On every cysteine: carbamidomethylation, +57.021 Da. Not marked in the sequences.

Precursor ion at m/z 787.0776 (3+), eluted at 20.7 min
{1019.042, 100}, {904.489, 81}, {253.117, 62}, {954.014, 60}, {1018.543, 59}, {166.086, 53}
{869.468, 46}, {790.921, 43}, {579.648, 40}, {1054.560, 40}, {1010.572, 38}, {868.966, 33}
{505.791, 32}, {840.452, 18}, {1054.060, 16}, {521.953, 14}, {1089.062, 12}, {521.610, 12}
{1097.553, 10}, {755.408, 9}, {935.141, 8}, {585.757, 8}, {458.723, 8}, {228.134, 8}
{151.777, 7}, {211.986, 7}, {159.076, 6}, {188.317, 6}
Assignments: 159.076 is internal-AS, 166.086 is y(1), 228.134 is internal-AVG, 253.117 is y(2), 505.791 is b(9)^2, 755.408 is b(14)^2, 790.921 is b(15)^2, 840.452 is b(16)^2, 868.966 is b(17)^2, 869.468 is b(17)^2 isotope, 904.489 is b(18)^2, 954.014 is b(19)^2, 1010.572 is b(9), 1018.543 is b(20)^2, 1019.042 is b(20)^2 isotope, 1054.060 is b(21)^2, 1054.560 is b(21)^2 isotope, 1089.062 is b(22)-NH3^2
Sequences that fit:
1) RRLAPITSDPTEATAVGAVEASF, probability 90%
Mass error: -3.0 ppm
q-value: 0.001
Observed mass: 2358.211 Da

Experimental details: Enzymatic digestion was performed using chymotrypsin. Setup: Q Exactive, HCD.